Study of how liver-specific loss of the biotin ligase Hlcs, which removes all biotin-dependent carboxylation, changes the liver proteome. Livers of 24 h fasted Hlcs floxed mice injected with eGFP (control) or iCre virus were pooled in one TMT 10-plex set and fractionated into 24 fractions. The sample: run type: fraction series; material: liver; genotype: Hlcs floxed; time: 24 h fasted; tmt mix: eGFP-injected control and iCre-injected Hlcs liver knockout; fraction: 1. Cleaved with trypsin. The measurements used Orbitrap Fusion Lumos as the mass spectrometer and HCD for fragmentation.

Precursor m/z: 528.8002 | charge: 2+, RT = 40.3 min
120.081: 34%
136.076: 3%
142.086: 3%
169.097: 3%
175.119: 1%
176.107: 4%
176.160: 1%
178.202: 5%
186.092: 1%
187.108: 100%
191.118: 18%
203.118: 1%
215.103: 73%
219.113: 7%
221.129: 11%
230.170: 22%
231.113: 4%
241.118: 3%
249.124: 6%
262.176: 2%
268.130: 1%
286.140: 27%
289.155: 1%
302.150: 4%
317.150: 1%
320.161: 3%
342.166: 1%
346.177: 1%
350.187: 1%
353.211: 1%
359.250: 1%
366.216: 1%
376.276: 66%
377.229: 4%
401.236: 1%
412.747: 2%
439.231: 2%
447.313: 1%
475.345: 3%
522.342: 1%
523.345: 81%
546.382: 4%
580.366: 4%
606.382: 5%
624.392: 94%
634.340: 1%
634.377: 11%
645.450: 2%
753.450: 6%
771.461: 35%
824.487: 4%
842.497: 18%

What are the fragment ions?
imm. F at 120.081, a2 at 187.108, internal-AF-CO at 191.118, b2 at 215.103, internal-AF at 219.113, internal-FT-CO at 221.129, tag ion at 230.170, internal-FT-H2O at 231.113, internal-FT at 249.124, b3-H2O at 268.130, b3 at 286.140, internal-AFT-H2O at 302.150, internal-AFT at 320.161, y1-NH3 at 359.250, y1 at 376.276, y4-H2O 2+ at 377.229, y5-H2O 2+ at 412.747, y2 at 523.345, y3-H2O at 606.382, y3 at 624.392, y4-H2O at 753.450, y4 at 771.461, y5-H2O at 824.487, y5 at 842.497

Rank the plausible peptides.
{"DVAFTFK(tmt)": 0.98}

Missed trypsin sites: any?
There are none.

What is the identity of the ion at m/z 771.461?
What appears at m/z 771.461 is y4, namely the last 4 residues (FTFK), charge 1+.